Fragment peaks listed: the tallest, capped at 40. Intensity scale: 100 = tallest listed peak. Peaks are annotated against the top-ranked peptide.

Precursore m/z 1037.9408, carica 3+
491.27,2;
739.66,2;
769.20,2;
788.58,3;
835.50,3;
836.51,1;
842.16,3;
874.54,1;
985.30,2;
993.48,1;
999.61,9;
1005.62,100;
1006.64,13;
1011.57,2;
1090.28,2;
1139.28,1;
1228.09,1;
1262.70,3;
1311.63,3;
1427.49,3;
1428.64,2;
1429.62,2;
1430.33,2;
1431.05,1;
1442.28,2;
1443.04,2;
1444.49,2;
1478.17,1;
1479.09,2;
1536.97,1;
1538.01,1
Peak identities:
ion	m/z
y5	835.50
y9	1536.97
y9++	769.20
y15++	1311.63
y15-H3PO4++	1262.70
y15-H3PO4+++	842.16
b8-H3PO4++	739.66
precursor-H3PO4+++	1005.62
y5 isotope	836.51
y9 isotope	1538.01
Sequence: [TMTpro]-ADS[Phospho]RESLK[TMTpro]PATK[TMTpro]PLSSK[TMTpro] [outside chance, 30%]; or [TMTpro]-ADSRES[Phospho]LK[TMTpro]PATK[TMTpro]PLSSK[TMTpro] [outside chance, 25%]
The site of the modification is ambiguous.
Observed mass: 3110.801 Da

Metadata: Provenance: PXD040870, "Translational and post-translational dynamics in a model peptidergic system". The biological material was derived from Rattus norvegicus. Sample details: strain: Sprague Dawley; material: supraoptic nucleus (neuronal cell bodies); group: treatments mixed within TMT plex: control and 48 h water deprivation; fraction: 13. The proteins underwent trypsin digestion. Recorded with CID fragmentation (instrument: Orbitrap Fusion Lumos). Fragment tolerance: 0.5 m/z.